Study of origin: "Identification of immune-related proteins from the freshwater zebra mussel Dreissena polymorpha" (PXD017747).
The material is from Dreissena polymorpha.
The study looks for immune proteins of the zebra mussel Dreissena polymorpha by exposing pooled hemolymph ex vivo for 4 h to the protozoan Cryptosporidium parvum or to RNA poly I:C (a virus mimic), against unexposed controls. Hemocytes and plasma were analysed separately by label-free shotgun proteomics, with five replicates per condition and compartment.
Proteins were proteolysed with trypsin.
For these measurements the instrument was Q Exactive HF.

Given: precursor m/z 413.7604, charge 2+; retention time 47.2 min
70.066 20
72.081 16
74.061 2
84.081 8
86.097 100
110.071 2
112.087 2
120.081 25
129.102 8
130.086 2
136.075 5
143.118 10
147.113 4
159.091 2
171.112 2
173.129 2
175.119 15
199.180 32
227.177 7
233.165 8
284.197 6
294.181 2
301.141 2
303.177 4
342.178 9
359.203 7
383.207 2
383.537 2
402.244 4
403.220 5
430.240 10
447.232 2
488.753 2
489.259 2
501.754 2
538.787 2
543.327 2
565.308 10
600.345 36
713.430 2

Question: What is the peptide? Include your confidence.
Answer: LLGLAPSR [confident]

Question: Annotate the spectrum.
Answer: 70.066: imm(P), 86.097: imm(L/I), 112.087: imm(R-NH3), 143.118: LG-CO internal, 171.112: LG internal, 175.119: y1, 199.180: a2, 227.177: b2, 284.197: b3, 342.178: y3-NH3, 359.203: y3, 430.240: y4, 543.327: y5, 600.345: y6, 713.430: y7

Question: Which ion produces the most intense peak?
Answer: You are looking at imm(L/I) at m/z 86.097, which corresponds to the immonium ion of leucine or isoleucine.

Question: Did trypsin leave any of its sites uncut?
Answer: No missed sites.

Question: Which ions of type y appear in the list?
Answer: y1, y3, y4, y5, y6 and y7.